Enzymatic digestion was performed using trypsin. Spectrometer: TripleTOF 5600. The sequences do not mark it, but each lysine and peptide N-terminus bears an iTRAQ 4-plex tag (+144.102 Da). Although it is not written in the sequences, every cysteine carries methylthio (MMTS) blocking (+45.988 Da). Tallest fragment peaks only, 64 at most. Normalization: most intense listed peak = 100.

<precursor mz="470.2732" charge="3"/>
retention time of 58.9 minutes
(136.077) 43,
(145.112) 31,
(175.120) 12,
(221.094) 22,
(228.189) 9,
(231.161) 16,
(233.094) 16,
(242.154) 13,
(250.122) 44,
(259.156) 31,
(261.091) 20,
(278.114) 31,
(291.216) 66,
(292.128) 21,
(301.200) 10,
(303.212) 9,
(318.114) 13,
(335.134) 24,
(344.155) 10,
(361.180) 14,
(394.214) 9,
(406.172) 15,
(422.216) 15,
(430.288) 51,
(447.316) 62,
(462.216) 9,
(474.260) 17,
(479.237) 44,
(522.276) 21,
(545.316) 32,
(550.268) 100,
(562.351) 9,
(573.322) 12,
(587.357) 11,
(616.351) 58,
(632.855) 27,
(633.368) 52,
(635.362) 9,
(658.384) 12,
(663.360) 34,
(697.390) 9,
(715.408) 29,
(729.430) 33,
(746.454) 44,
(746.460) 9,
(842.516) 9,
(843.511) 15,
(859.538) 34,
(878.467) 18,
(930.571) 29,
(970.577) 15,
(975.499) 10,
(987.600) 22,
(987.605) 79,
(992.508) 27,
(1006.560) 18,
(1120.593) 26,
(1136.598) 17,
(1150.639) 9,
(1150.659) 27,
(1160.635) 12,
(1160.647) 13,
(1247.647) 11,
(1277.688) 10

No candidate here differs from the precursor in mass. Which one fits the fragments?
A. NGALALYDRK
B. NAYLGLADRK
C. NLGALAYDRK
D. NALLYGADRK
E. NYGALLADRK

Candidate E, NYGALLADRK. Matches (b and y ions) = 5 for A, 8 for B, 5 for C, 6 for D and 14 for E.

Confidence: 0.99
Fragment matches: y1 291.216, y2 447.316, y3 562.351, y4 633.368, y5 746.460, y6 859.538, y7 930.571, y8 987.605, y9 1150.659, b1 259.156, b2 422.216, b3 479.237, b4 550.268, b5 663.360, y2-17 430.288, y3-17 545.316, y4-17 616.351, y5-17 729.430, y6-17 842.516, y8-17 970.577, b3-17 462.216, a1 231.161, a2 394.214, a4 522.276, a5 635.362, internal YGA 292.128, imm Y 136.077